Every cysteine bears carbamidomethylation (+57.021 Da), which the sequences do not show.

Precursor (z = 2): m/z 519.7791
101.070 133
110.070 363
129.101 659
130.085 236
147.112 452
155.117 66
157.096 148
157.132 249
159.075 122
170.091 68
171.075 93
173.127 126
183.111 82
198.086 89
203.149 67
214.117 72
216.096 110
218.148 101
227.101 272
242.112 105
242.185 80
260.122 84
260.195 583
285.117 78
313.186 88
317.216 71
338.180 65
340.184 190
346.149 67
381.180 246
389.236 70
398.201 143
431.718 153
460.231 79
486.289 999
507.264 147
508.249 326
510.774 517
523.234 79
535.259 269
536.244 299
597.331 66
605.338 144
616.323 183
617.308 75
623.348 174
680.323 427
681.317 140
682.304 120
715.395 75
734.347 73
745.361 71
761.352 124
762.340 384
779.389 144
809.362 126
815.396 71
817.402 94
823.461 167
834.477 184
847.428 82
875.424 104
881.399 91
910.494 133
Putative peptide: QSSLHPEIK
Assignment confidence: 99%
Mods: none
Elemental formula: C45H75N13O15
Theoretical neutral mass: 1037.5506 Da
Share of listed intensity explained: 62%
Cleavages seen: 7 of 8
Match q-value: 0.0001
Protein: DUF3050 domain-containing protein (Fjoh_1289, A5FKE4)
Protein positions: 133-141
Protein's organism: Flavobacterium johnsoniae
Order taken from the database: S3-L4
Labelled peaks:
* 101.070 = a1
* 110.070 = immonium H
* 129.101 = y1-H2O
* 130.085 = y1-NH3
* 147.112 = y1
* 198.086 = b2-H2O
* 216.096 = b2
* 227.101 = internal PE
* 242.185 = y2-H2O
* 260.195 = y2
* 285.117 = b3-H2O
* 338.180 = internal SLH
* 340.184 = internal PEI
* 381.180 = b7-H2O++
* 389.236 = y3
* 398.201 = b4-H2O
* 486.289 = y4
* 510.774 = p-H2O++
* 535.259 = b5-H2O
* 536.244 = b5-NH3
* 605.338 = y5-H2O
* 623.348 = y5
* 761.352 = b7-H2O
* 762.340 = b7-NH3
* 823.461 = y7
* 875.424 = b8-NH3
* 910.494 = y8
Likely interfering peptide: TGTVTM[+15.9949]DVAK (2+, m/z 519.76): b2 159.075, y2 218.148, b3 260.122, y3 317.216, y6 680.323, y7 779.389

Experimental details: The sample originates from Flavobacterium johnsoniae UW101. Protease for the digest: trypsin. Data were collected on Orbitrap Fusion Lumos.